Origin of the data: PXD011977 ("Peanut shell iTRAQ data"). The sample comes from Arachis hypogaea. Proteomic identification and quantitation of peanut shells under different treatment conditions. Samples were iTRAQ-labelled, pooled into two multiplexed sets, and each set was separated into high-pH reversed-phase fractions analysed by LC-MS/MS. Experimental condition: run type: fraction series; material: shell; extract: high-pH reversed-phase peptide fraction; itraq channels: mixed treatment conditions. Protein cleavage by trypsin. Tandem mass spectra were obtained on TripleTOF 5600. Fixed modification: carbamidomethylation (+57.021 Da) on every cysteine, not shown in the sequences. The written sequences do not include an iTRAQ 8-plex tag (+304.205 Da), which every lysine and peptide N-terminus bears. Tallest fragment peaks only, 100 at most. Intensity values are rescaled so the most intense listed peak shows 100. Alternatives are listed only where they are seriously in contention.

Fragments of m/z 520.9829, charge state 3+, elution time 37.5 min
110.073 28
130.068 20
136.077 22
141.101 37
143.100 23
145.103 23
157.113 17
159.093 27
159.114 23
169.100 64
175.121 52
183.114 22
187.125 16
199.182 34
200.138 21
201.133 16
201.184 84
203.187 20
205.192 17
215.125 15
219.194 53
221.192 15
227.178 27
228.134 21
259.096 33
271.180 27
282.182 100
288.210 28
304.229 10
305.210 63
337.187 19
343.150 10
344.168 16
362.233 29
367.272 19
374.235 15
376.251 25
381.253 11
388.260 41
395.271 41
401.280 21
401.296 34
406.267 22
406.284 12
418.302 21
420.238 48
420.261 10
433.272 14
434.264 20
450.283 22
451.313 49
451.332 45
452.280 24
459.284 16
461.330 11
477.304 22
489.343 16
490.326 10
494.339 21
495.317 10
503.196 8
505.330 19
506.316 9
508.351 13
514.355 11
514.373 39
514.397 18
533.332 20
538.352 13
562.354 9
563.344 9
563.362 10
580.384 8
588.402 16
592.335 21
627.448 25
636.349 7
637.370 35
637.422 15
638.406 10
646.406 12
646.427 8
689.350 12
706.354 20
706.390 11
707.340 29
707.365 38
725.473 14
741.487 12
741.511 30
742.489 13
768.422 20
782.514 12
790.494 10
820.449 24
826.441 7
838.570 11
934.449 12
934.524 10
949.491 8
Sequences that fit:
1. TAN[Deamidated]DLNLLILR [high]
Elemental formula: C62[13C]7H121N18[15N]O21; Monoisotopic mass: 1559.9190 Da; Precursor mass error: +5.1 ppm; Intensity explained: 16%; Bonds covered: 10 of 10; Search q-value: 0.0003; Residues whose order the peaks leave open: none
Assignments: 175.121 is y_1+ | 514.373 is y_4+ | 707.340 is b_4+ | 288.210 is y_2+ | 271.180 is y_2-NH3+ | 627.448 is y_5+ | 820.449 is b_5+ | 477.304 is b_2+ | 406.267 is b_1+ | 592.335 is b_3+ | 401.280 is y_3+ | 459.284 is b_2-H2O+ | 741.487 is y_6+ | 689.350 is b_4-H2O+